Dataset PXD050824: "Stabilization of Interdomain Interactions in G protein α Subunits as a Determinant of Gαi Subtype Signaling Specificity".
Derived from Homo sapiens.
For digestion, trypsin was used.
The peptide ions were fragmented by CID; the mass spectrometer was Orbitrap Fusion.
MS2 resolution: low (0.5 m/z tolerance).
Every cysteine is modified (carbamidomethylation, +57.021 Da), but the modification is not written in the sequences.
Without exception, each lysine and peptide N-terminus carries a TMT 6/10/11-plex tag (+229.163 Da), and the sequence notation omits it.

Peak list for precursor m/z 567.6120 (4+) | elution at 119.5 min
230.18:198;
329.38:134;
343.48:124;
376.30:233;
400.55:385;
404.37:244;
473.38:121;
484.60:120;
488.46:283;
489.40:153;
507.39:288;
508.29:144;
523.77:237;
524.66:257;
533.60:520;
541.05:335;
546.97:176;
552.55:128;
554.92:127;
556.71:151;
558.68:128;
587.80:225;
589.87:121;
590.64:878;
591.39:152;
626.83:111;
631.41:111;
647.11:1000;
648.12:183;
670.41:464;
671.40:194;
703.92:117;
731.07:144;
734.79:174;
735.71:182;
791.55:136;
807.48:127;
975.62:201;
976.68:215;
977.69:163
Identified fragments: 376.30 (y1); 400.55 (b3++); 404.37 (y4++); 484.60 (b5++); 488.46 (y6++); 507.39 (y2); 533.60 (b11+++); 541.05 (b6++); 590.64 (b7++); 647.11 (b8++); 670.41 (y3); 671.40 (y3 13C); 731.07 (b10++); 791.55 (y12++); 807.48 (y4); 975.62 (y6)
Top candidate: KVLPALVIPAHYMK
ID confidence: confident, 99%
Next best: none
Modifications: only the fixed ones; Formula: C100[13C]12H186N21[15N]3O22S; Backbone bonds with an ion: 10 of 13; Source protein: Protein FAM171A1 (FAM171A1, Q5VUB5); Protein's organism: Homo sapiens; Observed mass: 2266.419 Da